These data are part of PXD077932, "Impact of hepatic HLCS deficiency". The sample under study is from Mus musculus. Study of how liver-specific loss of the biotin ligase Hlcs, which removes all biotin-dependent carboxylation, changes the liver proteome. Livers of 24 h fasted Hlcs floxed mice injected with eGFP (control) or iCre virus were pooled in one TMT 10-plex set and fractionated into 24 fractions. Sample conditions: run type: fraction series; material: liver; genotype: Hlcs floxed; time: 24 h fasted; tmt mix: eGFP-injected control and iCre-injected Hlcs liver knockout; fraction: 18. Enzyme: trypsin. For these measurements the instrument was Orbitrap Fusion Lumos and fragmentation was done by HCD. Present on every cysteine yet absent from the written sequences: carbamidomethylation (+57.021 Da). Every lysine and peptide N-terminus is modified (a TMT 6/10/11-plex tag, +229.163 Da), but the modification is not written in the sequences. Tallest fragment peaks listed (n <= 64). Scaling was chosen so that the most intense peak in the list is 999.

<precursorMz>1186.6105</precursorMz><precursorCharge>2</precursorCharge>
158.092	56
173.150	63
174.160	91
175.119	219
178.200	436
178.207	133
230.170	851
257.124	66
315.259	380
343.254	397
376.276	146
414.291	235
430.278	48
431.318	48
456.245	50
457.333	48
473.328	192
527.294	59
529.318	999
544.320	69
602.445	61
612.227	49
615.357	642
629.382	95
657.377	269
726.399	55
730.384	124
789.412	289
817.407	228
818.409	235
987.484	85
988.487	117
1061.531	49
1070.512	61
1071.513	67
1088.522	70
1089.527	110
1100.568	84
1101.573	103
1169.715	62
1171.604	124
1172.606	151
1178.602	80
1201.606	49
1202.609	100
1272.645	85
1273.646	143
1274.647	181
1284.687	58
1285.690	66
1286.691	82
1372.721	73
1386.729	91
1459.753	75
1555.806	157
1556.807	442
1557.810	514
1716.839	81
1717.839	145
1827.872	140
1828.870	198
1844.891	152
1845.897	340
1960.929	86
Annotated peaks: 175.119 -> y(1) +R, 430.278 -> y(4) +ALA, 544.320 -> y(5) +N, 615.357 -> y(6) +A, 730.384 -> y(7) +N(deam), 987.484 -> y(9) +QE, 1100.568 -> y(10) +I, 1171.604 -> y(11) +A, 1284.687 -> y(12) +L, 1555.806 -> y(15) +PSS, 343.254 -> b(1) +I, 414.291 -> b(2) +A, 529.318 -> b(3) +D, 657.377 -> b(4) +Q, 817.407 -> b(5) +C, 1088.522 -> b(8) +PSS, 1201.606 -> b(9) +L, 1272.645 -> b(10) +A, 158.092 -> y(1)-NH3, 527.294 -> y(5)-NH3, 1070.512 -> b(8)-H2O, 315.259 -> a(1), 629.382 -> a(4), 789.412 -> a(5), 257.124 -> int ANA, 456.245 -> int PSSLA, 230.170 -> cleaved tag, 818.409 -> b(5) isotope, 1071.513 -> b(8)-H2O isotope, 1101.573 -> y(10) isotope, 1172.606 -> y(11) isotope, 1285.690 -> y(12) isotope, 1286.691 -> y(12) 2nd isotope
Suggested sequence: IADQCPSSLAIQEN(deam)ANALAR (99%)
Modifications: deamidation on N14; Elemental formula: C96[13C]4H167N28[15N]O35S; Mass error: +2.5 ppm; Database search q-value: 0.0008; Protein match: Fructose-bisphosphate aldolase B (Aldob, Q91Y97); Location: 154-173; Residues the ladder does not order: P6-S8, Q12-E13, A17-A19